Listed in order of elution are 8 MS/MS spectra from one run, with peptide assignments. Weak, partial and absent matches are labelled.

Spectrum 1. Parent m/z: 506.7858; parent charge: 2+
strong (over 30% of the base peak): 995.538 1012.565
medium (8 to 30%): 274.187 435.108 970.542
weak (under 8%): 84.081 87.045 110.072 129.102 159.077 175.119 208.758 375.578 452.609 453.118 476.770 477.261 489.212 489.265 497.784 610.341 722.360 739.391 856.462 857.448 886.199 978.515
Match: RPREAEVR
Probability correct: 0.90
Matched intensity: 55%
Protein's organism: Homo sapiens
Observed mass: 1011.557 Da
Ions assigned: 175.119 = y1, 274.187 = y2, 497.784 = precursor-18^2, 610.341 = b5, 722.360 = b6-17, 739.391 = b6, 856.462 = y7, 1012.565 = precursor

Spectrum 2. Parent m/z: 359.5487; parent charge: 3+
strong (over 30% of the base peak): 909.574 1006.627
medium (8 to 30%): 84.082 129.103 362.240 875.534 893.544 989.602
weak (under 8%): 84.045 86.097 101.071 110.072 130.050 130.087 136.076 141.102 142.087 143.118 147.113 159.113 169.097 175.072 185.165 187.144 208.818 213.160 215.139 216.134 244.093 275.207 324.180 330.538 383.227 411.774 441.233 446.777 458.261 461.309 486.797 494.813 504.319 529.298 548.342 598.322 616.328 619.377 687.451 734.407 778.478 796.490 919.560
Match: KTIDASVSKK
Probability correct: 0.90
Matched intensity: 22%
Protein's organism: Homo sapiens
Observed mass: 1075.624 Da
Ions assigned: 84.082 = imm K-17, 86.097 = imm L/I, 129.103 = y1-18, 130.087 = y1-17, 147.113 = y1, 275.207 = y2, 362.240 = y3, 441.233 = b4-17, 458.261 = b4, 461.309 = y4, 529.298 = b5, 548.342 = y5, 598.322 = b6-18, 616.328 = b6, 619.377 = y6, 734.407 = y7

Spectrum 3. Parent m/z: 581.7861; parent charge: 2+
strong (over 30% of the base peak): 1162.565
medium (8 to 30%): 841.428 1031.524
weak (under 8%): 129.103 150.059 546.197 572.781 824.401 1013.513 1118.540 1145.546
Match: GPSTRRADTAM
Probability correct: 0.60
Observed mass: 1161.558 Da
Ions assigned: 150.059 = y1, 572.781 = precursor-18^2, 824.401 = b8-17, 841.428 = b8, 1013.513 = b10, 1162.565 = precursor

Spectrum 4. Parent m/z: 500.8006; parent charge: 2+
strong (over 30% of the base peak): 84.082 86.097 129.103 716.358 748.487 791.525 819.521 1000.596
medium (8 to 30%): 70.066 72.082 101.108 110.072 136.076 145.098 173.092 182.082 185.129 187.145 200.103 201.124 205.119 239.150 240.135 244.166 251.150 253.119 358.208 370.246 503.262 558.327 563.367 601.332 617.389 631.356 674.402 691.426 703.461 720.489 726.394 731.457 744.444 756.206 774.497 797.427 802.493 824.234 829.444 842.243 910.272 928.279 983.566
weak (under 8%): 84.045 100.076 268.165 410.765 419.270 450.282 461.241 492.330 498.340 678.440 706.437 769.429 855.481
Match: KQLKHLAY
Probability correct: 0.99
Matched intensity: 55%
Protein's organism: Homo sapiens
Observed mass: 999.587 Da
Ions assigned: 84.045 = imm Q-17, 84.082 = imm K-17, 86.097 = imm L/I, 101.108 = a1, 110.072 = imm H, 136.076 = imm Y, 182.082 = y1, 239.150 = b2-18, 240.135 = b2-17, 253.119 = y2, 370.246 = b3, 450.282 = internal KHLA, 492.330 = internal LKHL, 498.340 = b4, 503.262 = y4, 617.389 = b5-18, 631.356 = y5, 720.489 = a6, 731.457 = b6-17, 744.444 = y6, 748.487 = b6, 791.525 = a7, 802.493 = b7-17, 819.521 = b7, 855.481 = y7-17, 1000.596 = precursor
Likely co-fragmented peptide: ATIDGSVNPK, 2+, precursor 501.27. Ions: 173.092 = b2, 244.166 = y2, 358.208 = y3, 601.332 = y6, 716.358 = y7, 829.444 = y8

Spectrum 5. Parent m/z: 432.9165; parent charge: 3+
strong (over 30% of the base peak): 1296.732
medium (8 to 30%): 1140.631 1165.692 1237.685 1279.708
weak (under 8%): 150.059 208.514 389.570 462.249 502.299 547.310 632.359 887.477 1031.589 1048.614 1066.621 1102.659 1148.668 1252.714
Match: RPRPGTGLGRVM
Probability correct: 0.90
Matched intensity: 67%
Protein's organism: Homo sapiens
Observed mass: 1295.728 Da
Ions assigned: 150.059 = y1, 462.249 = y4, 547.310 = b5-17, 632.359 = y6, 887.477 = y9, 1031.589 = b10-17, 1048.614 = b10, 1140.631 = y11, 1296.732 = precursor

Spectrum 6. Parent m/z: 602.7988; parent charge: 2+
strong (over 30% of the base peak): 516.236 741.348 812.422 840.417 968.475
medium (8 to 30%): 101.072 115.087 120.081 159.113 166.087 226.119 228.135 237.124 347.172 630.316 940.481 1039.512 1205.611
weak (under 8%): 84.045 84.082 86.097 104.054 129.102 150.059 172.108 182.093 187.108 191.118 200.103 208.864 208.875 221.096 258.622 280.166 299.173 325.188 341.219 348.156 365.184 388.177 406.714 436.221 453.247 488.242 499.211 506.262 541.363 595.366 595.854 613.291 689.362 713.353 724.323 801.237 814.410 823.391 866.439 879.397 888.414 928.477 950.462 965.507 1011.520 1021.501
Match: RQCQPQVQAF
Probability correct: 0.99
Matched intensity: 79%
Protein's organism: Homo sapiens
Observed mass: 1203.583 Da
Ions assigned: 84.045 = imm Q-17, 101.072 = imm Q, 120.081 = imm F, 166.087 = y1, 172.108 = internal QA-28, 200.103 = internal QA, 226.119 = internal QP, 228.135 = internal QV, 237.124 = y2, 299.173 = internal VQA, 325.188 = internal PQV, 347.172 = y3-18, 348.156 = y3-17, 365.184 = y3, 388.177 = b3, 453.247 = internal QPQV, 488.242 = a4, 499.211 = b4-17, 516.236 = b4, 613.291 = b5, 689.362 = y6, 713.353 = a6, 724.323 = b6-17, 741.348 = b6, 812.422 = a7, 823.391 = b7-17, 840.417 = b7, 940.481 = a8, 950.462 = b8-18, 968.475 = b8, 1011.520 = a9, 1021.501 = b9-18, 1039.512 = b9

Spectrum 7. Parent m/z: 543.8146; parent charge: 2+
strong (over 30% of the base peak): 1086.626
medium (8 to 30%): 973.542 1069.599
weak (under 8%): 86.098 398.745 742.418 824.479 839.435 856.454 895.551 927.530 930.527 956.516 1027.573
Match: RAMQVRNVL
Probability correct: 0.90
Matched intensity: 77%
Protein's organism: Homo sapiens
Observed mass: 1085.615 Da
Ions assigned: 86.098 = imm L/I, 742.418 = b6, 839.435 = b7-17, 856.454 = b7, 930.527 = y8, 1086.626 = precursor

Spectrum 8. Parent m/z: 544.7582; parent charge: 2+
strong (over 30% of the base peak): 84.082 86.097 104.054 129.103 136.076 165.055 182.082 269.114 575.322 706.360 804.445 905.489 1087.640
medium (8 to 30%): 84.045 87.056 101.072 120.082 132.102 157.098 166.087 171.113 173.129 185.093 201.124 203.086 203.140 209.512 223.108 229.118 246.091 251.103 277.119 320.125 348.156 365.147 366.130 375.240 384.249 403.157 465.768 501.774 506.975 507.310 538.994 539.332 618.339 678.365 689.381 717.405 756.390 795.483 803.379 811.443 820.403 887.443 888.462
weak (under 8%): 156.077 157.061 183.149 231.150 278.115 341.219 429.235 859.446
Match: KVFEAMNSY
Probability correct: 0.99
Matched intensity: 40%
Observed mass: 1087.502 Da
Ions assigned: 84.045 = imm E-18, 84.082 = imm K-17, 87.056 = imm N, 104.054 = imm M, 120.082 = imm F, 136.076 = imm Y, 182.082 = y1, 251.103 = y2-18, 269.114 = y2, 348.156 = internal FEA, 365.147 = y3-18, 366.130 = y3-17, 375.240 = b3, 575.322 = b5, 678.365 = a6, 706.360 = b6, 803.379 = b7-17, 820.403 = b7
Likely co-fragmented peptide: SPTSVRQMAL, 2+, precursor 545.29. Ions: 132.102 = y1, 185.093 = b2, 203.140 = y2, 618.339 = y5, 717.405 = y6, 804.445 = y7, 887.443 = b8, 905.489 = y8

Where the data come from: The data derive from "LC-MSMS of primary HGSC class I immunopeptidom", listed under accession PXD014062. Organism of origin: Homo sapiens. Survey of the MHC class I immunopeptidome of primary high-grade serous ovarian cancer tumors to find tumor-specific antigens, including those from non-exonic and aberrantly expressed sequences. Each tumor was analysed separately, with some tumors injected twice; there are no treatment or control groups. Sample conditions: material: ovarian tumor tissue; clinical group: high-grade serous ovarian carcinoma; extract: MHC class I immunoprecipitated peptides (W6/32). Protease: none. For these measurements the instrument was Q Exactive HF.